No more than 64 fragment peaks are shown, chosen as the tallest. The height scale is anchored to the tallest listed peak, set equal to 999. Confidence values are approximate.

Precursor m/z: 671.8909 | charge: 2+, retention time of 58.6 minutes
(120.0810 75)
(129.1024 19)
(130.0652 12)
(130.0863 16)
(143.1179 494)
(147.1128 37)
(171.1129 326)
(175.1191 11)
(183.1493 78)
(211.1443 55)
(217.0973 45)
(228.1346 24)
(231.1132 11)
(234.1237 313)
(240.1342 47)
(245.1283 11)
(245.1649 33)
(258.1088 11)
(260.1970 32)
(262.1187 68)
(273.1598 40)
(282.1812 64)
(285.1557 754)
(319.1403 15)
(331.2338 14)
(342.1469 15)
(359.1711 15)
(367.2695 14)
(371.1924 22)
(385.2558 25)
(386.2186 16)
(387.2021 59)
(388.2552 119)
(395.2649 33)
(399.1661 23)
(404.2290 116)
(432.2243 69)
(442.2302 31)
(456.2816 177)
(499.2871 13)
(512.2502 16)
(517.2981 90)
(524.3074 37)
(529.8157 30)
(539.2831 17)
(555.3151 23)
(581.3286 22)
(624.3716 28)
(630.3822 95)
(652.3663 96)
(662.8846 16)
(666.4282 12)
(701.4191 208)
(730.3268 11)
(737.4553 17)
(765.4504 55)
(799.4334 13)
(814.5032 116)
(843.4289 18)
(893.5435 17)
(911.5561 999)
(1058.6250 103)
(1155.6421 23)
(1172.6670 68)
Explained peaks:
m/z 120.0810: F immonium
m/z 129.1024: y1-H2O
m/z 130.0863: y1-NH3
m/z 143.1179: a2
m/z 147.1128: y1
m/z 171.1129: b2
m/z 183.1493: int(PI-CO)
m/z 211.1443: int(PI)
m/z 228.1346: int(IN)
m/z 234.1237: int(NF-CO)
m/z 245.1283: int(FP)
m/z 258.1088: int(EGA)
m/z 260.1970: y2
m/z 262.1187: int(NF)
m/z 282.1812: int(PIA)
m/z 285.1557: b3
m/z 331.2338: y3
m/z 359.1711: int(NFP)
m/z 371.1924: int(ALEG)
m/z 388.2552: y4
m/z 395.2649: int(PIAL)
m/z 404.2290: a4
m/z 432.2243: b4
m/z 456.2816: y9(2+)
m/z 499.2871: y5-H2O
m/z 512.2502: b5-NH3
m/z 517.2981: y5
m/z 524.3074: int(PIALE)
m/z 529.8157: y10(2+)
m/z 581.3286: int(PIALEG)
m/z 630.3822: y6
m/z 662.8846: precursor-H2O(2+)
m/z 701.4191: y7
m/z 814.5032: y8
m/z 893.5435: y9-H2O
m/z 911.5561: y9
m/z 1058.6250: y10
m/z 1155.6421: y11-NH3
m/z 1172.6670: y11
ID: GINFPIALEGALK
Assignment confidence: 0.99
Mods: none
Molecular formula: C63H103N15O17
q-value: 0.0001
Protein's organism: Synechocystis sp.
Residues whose order the peaks leave open: G1-I2

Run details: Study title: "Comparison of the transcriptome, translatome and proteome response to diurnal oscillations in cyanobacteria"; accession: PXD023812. Derived from Synechocystis sp. PCC 6803 substr. GT-I. Recorded for this sample: strain: PCC 6803 substrain GT-I; material: cells; medium: BG-11; setting: turbidostat photobioreactor, artificial day-night light regime, 7% CO2. Digested with trypsin. Mass spectrometer Q Exactive HF, fragmentation HCD.